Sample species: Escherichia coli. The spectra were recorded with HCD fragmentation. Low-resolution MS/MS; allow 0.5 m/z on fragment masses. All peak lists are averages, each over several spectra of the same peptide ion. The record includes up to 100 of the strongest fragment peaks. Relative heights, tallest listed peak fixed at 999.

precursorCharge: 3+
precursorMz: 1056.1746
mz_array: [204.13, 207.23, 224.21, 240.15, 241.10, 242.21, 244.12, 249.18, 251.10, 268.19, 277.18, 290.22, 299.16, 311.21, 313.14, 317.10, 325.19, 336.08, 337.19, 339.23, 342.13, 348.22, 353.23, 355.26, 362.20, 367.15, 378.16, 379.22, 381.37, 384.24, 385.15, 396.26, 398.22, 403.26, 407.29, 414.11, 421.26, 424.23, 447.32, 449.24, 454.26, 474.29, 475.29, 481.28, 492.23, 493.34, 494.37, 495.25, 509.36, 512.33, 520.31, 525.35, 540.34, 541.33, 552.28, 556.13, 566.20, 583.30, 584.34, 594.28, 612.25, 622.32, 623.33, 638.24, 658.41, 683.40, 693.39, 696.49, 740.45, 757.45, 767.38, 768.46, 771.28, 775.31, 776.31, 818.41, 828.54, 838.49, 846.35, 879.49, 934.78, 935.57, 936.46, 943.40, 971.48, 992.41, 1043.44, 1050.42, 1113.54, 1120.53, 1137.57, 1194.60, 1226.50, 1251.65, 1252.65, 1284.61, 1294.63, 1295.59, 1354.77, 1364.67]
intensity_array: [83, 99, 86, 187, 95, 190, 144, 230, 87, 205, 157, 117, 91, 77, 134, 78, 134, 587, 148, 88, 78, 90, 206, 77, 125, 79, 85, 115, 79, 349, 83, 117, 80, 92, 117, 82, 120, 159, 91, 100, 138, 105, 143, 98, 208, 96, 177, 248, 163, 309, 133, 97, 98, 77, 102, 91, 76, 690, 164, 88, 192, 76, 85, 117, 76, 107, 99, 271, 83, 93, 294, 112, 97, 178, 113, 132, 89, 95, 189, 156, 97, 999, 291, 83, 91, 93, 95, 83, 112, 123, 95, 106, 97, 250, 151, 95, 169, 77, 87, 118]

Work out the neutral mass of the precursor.
From (m/z − 1.00728) × 3 we get 3165.502 Da.

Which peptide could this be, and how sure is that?
GDYLAYSEEEHPVALQLGGSDPAAL[+6.0201]AQC[+57.0215]AK, 0.99

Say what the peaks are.
378.16 -> y3 +C[+57.0215]AK; 767.38 -> y7; 384.24 -> y7 2+; 838.49 -> y8 +A; 935.57 -> y9 +P; 1137.57 -> y11 +SD; 1194.60 -> y12 +G; 1251.65 -> y13 +G; 1364.67 -> y14 +L; 336.08 -> b3 +GDY; 449.24 -> b4 +L; 520.31 -> b5 +A; 683.40 -> b6 +Y; 342.13 -> b6 2+; 1294.63 -> b11; 696.49 -> y6 or b12 2+; 768.46 -> y7 13C; 936.46 -> y9 13C; 1252.65 -> y13 13C

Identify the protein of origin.
tRNA-dihydrouridine(20/20a) synthase (dusA, P32695), residues 69 to 98.